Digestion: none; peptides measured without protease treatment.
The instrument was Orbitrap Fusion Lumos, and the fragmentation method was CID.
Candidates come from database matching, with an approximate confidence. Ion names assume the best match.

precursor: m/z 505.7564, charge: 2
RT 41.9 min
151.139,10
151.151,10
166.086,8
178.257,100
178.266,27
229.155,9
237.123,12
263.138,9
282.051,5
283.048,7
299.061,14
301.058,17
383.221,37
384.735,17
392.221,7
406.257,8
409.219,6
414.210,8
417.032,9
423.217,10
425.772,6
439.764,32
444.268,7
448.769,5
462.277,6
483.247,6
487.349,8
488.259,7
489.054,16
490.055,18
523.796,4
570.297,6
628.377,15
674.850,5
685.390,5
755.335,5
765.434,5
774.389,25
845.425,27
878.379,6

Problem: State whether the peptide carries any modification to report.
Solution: Negative.

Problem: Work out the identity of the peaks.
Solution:
* 166.086 = y1
* 237.123 = y2
* 755.335 = y7
* 570.297 = b5
* 774.389 = b7
* 845.425 = b8
* 423.217 = b8^2
* 414.210 = b8-18^2

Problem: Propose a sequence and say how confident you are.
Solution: VREGQGFAF
Confidence: 0.99

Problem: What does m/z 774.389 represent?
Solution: That peak, m/z 774.389, is b7: the first 7 residues (VREGQGF), charge 1+.

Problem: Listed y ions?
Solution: y1, y2 and y7.

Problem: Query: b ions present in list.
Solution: b5, b7 and b8.

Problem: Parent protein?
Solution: Thyroid transcription factor 1-associated protein 26 (CCDC59, Q9P031), residues 49 to 57.